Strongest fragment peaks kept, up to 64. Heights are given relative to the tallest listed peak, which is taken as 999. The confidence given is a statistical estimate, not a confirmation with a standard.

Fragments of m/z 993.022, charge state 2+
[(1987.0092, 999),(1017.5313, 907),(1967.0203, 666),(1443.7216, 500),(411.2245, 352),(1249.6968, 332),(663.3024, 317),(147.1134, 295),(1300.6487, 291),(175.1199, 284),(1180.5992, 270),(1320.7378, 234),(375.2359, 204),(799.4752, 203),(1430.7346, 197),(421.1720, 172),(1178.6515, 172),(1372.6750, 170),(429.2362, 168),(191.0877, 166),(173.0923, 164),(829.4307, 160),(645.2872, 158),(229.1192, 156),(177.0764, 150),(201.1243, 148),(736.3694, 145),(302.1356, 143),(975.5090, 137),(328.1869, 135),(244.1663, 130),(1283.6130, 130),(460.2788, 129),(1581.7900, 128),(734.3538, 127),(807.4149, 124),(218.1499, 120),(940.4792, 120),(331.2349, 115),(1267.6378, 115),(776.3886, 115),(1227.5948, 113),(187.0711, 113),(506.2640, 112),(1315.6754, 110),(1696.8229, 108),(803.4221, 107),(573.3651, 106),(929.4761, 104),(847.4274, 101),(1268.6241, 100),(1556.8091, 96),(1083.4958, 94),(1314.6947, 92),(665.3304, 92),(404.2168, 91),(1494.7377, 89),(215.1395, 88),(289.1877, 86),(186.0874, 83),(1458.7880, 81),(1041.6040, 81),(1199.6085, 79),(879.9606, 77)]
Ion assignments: {"y1": 175.12, "a2": 201.12, "b2": 229.12, "internal VDS": 302.14, "b3": 328.19, "y3": 375.24, "b6": 665.33, "b7": 736.37, "y7": 799.48, "b8": 807.41, "y15^2": 829.43, "y9": 1041.60, "y10": 1178.65, "y11": 1249.70, "b12": 1283.61, "y12": 1320.74}
Assignment: EVVAEHAAHELPLVDSLR
Match probability: 99%
PTMs: none; Molecular formula: C87H141N25O28; Theoretical neutral mass: 1984.0378 Da; Matched intensity: 23%; Bond coverage: 10 of 17; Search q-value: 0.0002; Species: Streptomyces rimosus; Observed mass: 1984.029 Da

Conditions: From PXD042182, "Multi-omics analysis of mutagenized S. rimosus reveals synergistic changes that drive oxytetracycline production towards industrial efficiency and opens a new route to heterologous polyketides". The biological source of the sample is Streptomyces rimosus subsp. rimosus. Multi-omics comparison of wild-type Streptomyces rimosus with a classical-mutagenesis oxytetracycline hyperproducer, and a derivative in which the oxytetracycline cluster was deleted, grown in mannitol minimal medium. Label-free proteomes were taken during the oxytetracycline production phase (24 h) in biological triplicates. The runs here are MaxQuant peak-list partitions that each contain spectra from all samples. The digestion used trypsin. The data come from Q Exactive HF. These are deconvoluted peaks, so an ion of higher charge, the precursor included, can appear at its 1+ m/z.